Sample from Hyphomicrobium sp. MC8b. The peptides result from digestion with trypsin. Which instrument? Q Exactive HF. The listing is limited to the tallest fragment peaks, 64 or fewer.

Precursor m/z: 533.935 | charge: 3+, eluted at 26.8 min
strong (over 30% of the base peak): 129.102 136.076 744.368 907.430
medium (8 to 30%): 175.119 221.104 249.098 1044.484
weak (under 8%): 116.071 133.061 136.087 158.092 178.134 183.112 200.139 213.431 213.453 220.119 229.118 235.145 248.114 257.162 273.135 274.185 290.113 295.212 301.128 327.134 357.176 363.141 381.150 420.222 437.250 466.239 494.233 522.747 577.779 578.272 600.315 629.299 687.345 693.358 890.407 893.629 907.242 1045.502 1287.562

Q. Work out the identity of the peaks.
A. y1 +R at 175.12, y2 +V at 274.19, y3 +Y at 437.25, y4 +Y at 600.32, y5 +S at 687.35, y6 +G at 744.37, y7 +Y at 907.43, y8 +H at 1044.48, y8^2+ at 522.75, y10 +DQ at 1287.56, b2 +AK at 200.14, b6 at 693.36, y1-17 at 158.09, y2-17 at 257.16, y3-17 at 420.22, y7-17 at 890.41, y9-18^2+ at 577.78, b2-17 at 183.11, b3-18 at 295.21, int. LD at 229.12, int. HY-28 at 273.14, int. HY at 301.13, int. YY at 327.13, int. LDQ at 357.18, int. DQH at 381.15, int. LDQH at 494.23, imm Y at 136.08

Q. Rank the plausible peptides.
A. AKLDQHYGSYYVR - 0.98